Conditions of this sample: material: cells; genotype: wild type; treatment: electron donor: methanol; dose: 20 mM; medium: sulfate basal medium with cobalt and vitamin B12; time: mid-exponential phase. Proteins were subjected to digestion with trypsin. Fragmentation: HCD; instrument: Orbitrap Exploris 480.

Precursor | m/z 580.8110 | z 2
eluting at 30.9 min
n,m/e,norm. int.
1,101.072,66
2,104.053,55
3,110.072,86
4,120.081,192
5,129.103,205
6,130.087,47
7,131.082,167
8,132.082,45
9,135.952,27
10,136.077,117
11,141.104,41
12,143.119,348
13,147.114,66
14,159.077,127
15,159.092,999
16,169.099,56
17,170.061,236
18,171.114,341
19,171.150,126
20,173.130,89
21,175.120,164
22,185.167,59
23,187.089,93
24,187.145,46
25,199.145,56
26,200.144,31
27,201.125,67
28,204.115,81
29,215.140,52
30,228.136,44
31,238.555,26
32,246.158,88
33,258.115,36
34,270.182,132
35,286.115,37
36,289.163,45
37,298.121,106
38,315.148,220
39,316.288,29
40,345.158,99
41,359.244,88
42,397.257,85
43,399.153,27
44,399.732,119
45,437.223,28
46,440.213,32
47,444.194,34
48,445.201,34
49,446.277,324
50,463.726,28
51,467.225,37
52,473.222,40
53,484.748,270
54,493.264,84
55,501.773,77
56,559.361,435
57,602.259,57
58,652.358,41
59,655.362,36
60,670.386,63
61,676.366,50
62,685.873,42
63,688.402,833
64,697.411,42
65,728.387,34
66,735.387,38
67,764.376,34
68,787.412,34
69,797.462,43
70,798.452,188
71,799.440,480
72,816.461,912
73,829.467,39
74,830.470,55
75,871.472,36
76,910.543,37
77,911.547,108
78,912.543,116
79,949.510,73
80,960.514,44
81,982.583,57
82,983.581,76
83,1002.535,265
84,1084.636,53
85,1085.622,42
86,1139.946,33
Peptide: SAWQELSLAR - 0.99
PTMs: none | Molecular formula: C51H81N15O16 | Theoretical neutral mass: 1159.5986 Da | Bonds covered: 8 of 9 | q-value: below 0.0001 | Protein: DNA helicase UvrD (C3Y92_02920, A0A4P6HH00) | Position in protein: 595-604 | Observed mass: 1159.607 Da
Fragment matches: {"W immonium": 159.092, "y7": 816.461, "y6": 688.402, "y7-NH3": 799.440, "y5": 559.361, "y4": 446.277, "y8": 1002.535, "internal-WQ": 315.148, "y7-H2O": 798.452, "a2": 131.082, "y1": 175.120, "b2": 159.077, "y7-H2O 2+": 399.732, "b3": 345.158, "internal-LS-CO": 173.130, "y3": 359.244, "y2": 246.158, "y8-NH3 2+": 493.264, "y8 2+": 501.773, "internal-LS": 201.125, "Q immonium": 101.072, "y6-H2O": 670.386, "b5": 602.259, "b4": 473.222, "internal-WQE": 444.194}
Probable second peptide in the scan: AVVVGGGNTALTDALHLK, 3+, precursor 579.33. Ions: y1 147.114, b2 171.114, b3 270.182, y3 397.257, y7 797.462, y8 910.543